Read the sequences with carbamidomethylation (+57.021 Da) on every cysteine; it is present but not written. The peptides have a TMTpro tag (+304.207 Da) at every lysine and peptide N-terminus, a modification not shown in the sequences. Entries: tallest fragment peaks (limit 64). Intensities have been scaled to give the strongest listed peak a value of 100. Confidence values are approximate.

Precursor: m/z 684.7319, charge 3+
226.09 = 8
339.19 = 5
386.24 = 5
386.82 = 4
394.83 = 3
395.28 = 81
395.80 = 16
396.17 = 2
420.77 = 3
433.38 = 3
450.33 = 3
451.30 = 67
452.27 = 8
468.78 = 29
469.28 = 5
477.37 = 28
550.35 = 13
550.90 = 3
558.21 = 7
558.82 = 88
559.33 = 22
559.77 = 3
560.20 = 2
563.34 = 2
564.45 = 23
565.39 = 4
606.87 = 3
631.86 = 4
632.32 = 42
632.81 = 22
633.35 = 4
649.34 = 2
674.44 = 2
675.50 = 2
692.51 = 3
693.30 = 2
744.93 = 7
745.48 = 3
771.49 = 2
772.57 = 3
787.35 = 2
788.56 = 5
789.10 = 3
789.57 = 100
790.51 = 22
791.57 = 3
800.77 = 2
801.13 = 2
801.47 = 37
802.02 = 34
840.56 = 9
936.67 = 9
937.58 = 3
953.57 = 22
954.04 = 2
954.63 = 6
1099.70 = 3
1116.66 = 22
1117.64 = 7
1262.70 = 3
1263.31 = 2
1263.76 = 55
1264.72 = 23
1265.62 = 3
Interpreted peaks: 789.57 is y4, 558.82 is b6(2+), 395.28 is y4(2+), 451.30 is y1, 1263.76 is b7, 632.32 is b7(2+), 801.47 is b10(2+), 477.37 is b5(2+), 564.45 is y2, 1264.72 is b7 isotope, 790.51 is y4 isotope, 1116.66 is b6, 953.57 is b5, 550.35 is y6(2+), 936.67 is y5, 840.56 is b4, 452.27 is y1 isotope, 744.93 is b9(2+), 1117.64 is b6 isotope, 565.39 is y2 isotope, 692.51 is y3, 772.57 is y4-17, 1099.70 is y6, 937.58 is y5 isotope, 606.87 is y7(2+)
Top candidate: QPYFIYFPQIK (prob. 0.99)
Modified residues: only the fixed ones
Matched intensity: 74%
Cleavages seen: 7 of 10
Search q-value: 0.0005
Protein's organism: Homo sapiens

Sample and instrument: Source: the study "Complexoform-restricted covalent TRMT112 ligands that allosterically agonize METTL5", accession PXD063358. Sampled organism(s): Homo sapiens. Recorded for this sample: strain: Ramos; material: cells; extract: streptavidin enrichment of probe-labelled proteins (protein-directed ABPP); method: TMT multiplex, MS3, Orbitrap; multiplexed conditions: DMSO or competitors FWG-1A, FWG-1B, FWG-2A, FWG-2B (50 µM, 3 h) followed by alkyne probes FWG-3A, FWG-3B, FWG-4A, FWG-4B (10 µM, 1 h); fraction: 02. Enzymatic digestion was performed using trypsin. These are CID spectra. The fragment scans are low resolution (about ±0.5 m/z).